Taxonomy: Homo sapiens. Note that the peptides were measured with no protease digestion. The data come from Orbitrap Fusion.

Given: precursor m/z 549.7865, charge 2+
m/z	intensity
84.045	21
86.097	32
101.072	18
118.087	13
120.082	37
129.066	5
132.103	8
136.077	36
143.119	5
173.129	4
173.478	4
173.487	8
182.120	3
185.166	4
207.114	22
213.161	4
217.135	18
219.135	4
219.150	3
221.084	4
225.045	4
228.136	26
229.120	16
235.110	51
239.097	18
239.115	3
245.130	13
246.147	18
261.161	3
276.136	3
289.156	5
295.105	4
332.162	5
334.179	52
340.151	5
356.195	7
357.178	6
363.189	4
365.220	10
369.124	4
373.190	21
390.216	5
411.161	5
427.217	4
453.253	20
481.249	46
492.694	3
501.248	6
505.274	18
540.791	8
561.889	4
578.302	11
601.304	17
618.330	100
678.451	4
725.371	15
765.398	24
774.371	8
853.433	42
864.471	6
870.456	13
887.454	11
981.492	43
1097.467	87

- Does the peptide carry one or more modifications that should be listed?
  Nope.

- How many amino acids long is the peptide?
  Peptide length = 9 residues.

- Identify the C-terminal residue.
  Valine (V).

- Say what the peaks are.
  {"y5": 618.330, "b3": 334.179, "b2": 235.110, "b4": 481.249, "b8": 981.492, "b7": 853.433, "imm F": 120.082, "imm Y": 136.077, "y2-H2O": 228.136, "y6": 765.398, "a2": 207.114, "imm Q-NH3": 84.045, "int PFQ": 373.190, "a4": 453.253, "int FP-CO": 217.135, "y2": 246.147, "imm Q": 101.072, "y5-NH3": 601.304, "y2-NH3": 229.120, "b6": 725.371, "y1": 118.087, "int FP": 245.130, "b5": 578.302, "y3-H2O": 356.195, "y7": 864.471, "int PFQQ": 501.248, "y3-NH3": 357.178, "int FQ": 276.136}

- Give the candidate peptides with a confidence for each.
  YAVFPFQQV (0.99)

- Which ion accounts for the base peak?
  m/z 618.330 is y5: the last 5 residues (PFQQV), charge 1+.